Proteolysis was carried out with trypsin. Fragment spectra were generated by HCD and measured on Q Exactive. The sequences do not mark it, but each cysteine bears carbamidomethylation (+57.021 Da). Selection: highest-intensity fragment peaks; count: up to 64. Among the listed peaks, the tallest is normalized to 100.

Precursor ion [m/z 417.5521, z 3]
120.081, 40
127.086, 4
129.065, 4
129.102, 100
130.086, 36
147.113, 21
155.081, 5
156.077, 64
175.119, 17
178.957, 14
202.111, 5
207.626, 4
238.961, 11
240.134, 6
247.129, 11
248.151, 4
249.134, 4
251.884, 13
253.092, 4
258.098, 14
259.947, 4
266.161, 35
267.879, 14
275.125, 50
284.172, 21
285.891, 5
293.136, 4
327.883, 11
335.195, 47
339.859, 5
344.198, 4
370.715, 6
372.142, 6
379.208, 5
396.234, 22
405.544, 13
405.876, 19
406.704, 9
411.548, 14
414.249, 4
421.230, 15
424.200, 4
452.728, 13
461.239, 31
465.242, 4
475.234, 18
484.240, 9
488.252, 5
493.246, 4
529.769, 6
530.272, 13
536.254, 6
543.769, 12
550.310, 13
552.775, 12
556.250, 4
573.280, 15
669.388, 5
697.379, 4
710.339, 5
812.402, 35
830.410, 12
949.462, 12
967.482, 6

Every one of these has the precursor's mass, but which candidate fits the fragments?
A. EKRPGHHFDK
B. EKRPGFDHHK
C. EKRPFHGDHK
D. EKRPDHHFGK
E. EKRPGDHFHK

B - EKRPGFDHHK. Count of matched b and y ions: 4 for A, 10 for B, 7 for C, 4 for D and 7 for E.

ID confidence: secure
Fragment assignments:
147.113	y1+ +K
284.172	y2+ +H
421.230	y3+ +H
536.254	y4+ +D
414.249	b3+ +EKR
207.626	b3++
830.410	b7+
967.482	b8+ +H
484.240	b8++
552.775	b9++ +H
129.102	y1-H2O+
130.086	y1-NH3+
266.161	y2-H2O+
488.252	y8-H2O++
240.134	b2-H2O+
396.234	b3-H2O+
550.310	b5-H2O+
697.379	b6-H2O+
812.402	b7-H2O+
406.704	b7-H2O++
949.462	b8-H2O+
475.234	b8-H2O++
543.769	b9-H2O++
411.548	p-H2O+++
120.081	Imm-F